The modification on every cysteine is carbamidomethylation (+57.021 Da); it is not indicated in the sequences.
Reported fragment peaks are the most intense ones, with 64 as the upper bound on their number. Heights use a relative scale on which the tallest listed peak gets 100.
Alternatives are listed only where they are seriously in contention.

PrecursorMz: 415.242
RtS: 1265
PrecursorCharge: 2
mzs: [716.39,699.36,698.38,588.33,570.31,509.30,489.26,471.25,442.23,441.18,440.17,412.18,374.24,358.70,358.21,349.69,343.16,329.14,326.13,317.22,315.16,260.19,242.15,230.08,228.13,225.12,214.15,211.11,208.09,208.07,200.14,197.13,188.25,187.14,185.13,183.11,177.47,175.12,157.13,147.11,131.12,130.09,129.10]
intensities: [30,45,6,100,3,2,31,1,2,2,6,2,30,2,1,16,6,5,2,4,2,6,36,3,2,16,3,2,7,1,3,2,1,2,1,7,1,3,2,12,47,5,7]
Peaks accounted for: 147.11 -> y1, 260.19 -> y2, 317.22 -> y3, 374.24 -> y4, 489.26 -> y5, 588.33 -> y6, 716.39 -> y7, 358.70 -> y7(2+), 242.15 -> b2, 129.10 -> y1-H2O, 130.09 -> y1-NH3, 471.25 -> y5-H2O, 570.31 -> y6-H2O, 698.38 -> y7-H2O, 699.36 -> y7-NH3, 349.69 -> y7-H2O(2+), 225.12 -> b2-NH3, 214.15 -> a2, 200.14 -> internal QV-CO, 228.13 -> internal QV, 230.08 -> internal DGG, 329.14 -> internal VDGG, 343.16 -> internal QVD
ID: LQVDGGLK (very strong, 99%)
Formula: C36H64N10O12
Matched intensity: 80%
Bonds covered: 7 of 7
Neutral mass: 828.469 Da
Residues the ladder does not order: none

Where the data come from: The digest was prepared with trypsin. The spectra come from Orbitrap Exploris 480, and fragmentation was by HCD.